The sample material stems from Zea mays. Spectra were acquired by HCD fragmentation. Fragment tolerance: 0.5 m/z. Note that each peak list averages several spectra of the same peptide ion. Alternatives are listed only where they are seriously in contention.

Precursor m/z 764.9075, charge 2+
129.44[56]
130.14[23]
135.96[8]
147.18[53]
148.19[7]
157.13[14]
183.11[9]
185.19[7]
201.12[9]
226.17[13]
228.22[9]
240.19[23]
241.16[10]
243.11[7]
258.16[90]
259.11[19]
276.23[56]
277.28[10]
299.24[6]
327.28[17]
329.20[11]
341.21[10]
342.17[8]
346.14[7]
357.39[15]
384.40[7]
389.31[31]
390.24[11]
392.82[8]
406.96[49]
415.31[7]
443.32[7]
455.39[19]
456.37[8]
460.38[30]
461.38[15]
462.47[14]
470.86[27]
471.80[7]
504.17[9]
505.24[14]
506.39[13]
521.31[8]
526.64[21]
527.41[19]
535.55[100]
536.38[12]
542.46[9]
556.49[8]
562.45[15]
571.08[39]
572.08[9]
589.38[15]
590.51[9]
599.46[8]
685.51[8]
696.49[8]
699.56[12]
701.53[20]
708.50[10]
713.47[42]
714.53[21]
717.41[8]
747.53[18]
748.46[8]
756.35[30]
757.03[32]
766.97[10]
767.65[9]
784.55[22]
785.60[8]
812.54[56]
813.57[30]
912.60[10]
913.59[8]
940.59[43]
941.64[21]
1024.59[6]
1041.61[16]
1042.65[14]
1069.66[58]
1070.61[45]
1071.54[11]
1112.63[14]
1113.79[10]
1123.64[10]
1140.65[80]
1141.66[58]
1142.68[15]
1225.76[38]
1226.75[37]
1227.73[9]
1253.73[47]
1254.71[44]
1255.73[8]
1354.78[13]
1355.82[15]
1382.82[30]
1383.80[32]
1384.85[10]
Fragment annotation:
147.18,y1 +K
276.23,y2 +E
389.31,y3 +I
460.38,y4 +A
589.38,y5 +E
717.41,y6 +Q
228.22,b2 +RA
327.28,b3 +V
455.39,b4 +Q
542.46,b5 +S
599.46,b6 +G
713.47,b7 +N
357.39,b7^2+
812.54,b8 +V
406.96,b8^2+
940.59,b9 +Q
470.86,b9^2+
1069.66,b10 +E
535.55,b10^2+
1140.65,b11 +A
571.08,b11^2+
1253.73,b12 +I
1382.82,b13 +E
130.14,y1-17
443.32,y4-17
696.49,b7-17
1123.64,b11-17
299.24,a3
685.51,a7
784.55,a8
1041.61,a10
1112.63,a11
912.60,y8-18 or a9
1354.78,y13-18 or a13
756.35,precursor-18^2+
390.24,y3 iso1
714.53,b7 iso1
813.57,b8 iso1
941.64,b9 iso1
1070.61,b10 iso1
1141.66,b11 iso1
1254.71,b12 iso1
1383.80,b13 iso1
Likeliest peptide: RAVQSGNVQEAIEK
ID confidence: very high, 99%
Alternatives: none
Modified residues: none; Formula: C63H109N21O23; Share of listed intensity explained: 61%; Cleavages seen: 12 of 13; Order not shown by the fragments: R1-A2